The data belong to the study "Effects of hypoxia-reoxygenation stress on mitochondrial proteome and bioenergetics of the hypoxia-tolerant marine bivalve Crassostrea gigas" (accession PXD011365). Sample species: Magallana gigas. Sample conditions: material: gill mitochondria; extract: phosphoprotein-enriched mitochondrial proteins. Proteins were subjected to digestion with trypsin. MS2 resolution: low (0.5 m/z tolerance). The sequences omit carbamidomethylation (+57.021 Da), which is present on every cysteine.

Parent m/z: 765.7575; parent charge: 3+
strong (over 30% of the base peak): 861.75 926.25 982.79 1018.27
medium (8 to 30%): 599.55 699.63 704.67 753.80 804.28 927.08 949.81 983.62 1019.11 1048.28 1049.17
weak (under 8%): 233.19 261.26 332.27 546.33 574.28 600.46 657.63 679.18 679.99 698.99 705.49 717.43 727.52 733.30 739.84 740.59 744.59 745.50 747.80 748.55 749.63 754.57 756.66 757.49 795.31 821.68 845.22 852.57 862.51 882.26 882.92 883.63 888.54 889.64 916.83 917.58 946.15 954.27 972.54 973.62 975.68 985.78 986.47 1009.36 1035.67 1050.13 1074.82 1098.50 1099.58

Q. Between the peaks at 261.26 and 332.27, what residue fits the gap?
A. That is a gap of 71.01, so it matches alanine (A) (residue mass 71.04).

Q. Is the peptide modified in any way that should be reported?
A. No modifications to list.

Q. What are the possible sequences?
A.
- FLALEDQAPIPKPLTDSAQLK | very high

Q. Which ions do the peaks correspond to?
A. y19 2+ 1018.27, y17 2+ 926.25, y18 2+ 982.79, y16 2+ 861.75, y13 2+ 704.67, y11 2+ 599.55, y15 2+ 804.28, b10 1098.50, y9 972.54, b3 332.27, b8 888.54, b2 261.26, b10 M+1 1099.58, y5 546.33, y9 M+1 973.62, a2 233.19, b5 574.28

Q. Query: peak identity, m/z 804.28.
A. The peak at m/z 804.28 is the ion y15 2+, which here means the last 15 residues (QAPIPKPLTDSAQLK), charge 2+.

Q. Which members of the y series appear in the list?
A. y5, y9, y11, y13, y15, y16, y17, y18 and y19.

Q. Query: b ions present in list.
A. b2, b3, b5, b8 and b10.

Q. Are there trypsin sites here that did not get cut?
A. No.